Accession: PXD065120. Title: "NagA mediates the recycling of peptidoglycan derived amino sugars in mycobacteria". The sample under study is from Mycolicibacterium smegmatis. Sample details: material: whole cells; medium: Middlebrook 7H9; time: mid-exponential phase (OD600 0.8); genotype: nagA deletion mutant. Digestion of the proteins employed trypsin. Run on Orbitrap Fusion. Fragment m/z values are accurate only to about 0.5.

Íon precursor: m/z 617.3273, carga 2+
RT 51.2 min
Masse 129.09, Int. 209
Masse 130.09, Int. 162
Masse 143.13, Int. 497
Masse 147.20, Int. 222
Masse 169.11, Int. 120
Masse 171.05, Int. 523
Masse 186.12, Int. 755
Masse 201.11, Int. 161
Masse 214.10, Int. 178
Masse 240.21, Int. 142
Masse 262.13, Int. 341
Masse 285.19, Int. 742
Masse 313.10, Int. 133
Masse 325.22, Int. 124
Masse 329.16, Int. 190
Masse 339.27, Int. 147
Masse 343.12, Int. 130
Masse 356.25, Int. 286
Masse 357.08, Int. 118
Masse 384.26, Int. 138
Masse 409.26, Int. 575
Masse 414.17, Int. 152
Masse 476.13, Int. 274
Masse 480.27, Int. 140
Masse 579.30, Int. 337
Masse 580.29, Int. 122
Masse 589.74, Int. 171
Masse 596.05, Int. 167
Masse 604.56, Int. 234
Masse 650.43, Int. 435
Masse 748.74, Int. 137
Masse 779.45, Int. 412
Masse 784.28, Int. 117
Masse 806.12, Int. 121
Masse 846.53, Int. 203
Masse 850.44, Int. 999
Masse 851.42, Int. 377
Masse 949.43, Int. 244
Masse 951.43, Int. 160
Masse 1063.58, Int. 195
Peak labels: 147.20 is y1 +K, 262.13 is y2 +D, 409.26 is y3 +F, 579.30 is y5 +GI, 650.43 is y6 +A, 779.45 is y7 +E, 850.44 is y8 +A, 949.43 is y9 +V, 1063.58 is y10 +N, 171.05 is b2 +VA, 285.19 is b3 +N, 384.26 is b4 +V, 129.09 is y1-H2O, 143.13 is a2, 356.25 is a4, 580.29 is y5 M+1, 851.42 is y8 M+1
Candidate sequences: {"VANVAEAGIFDK": 0.99}
PTMs: none; Chemical formula: C55H88N14O18; Bonds covered: 9 of 11; Source protein: Acyl-acyl-carrier protein desaturase DesA2 (desA2, I7GF12); Location: 236-247; Species: Mycolicibacterium smegmatis; Neutral mass: 1232.640 Da; Order not shown by the fragments: V1-A2, G8-I9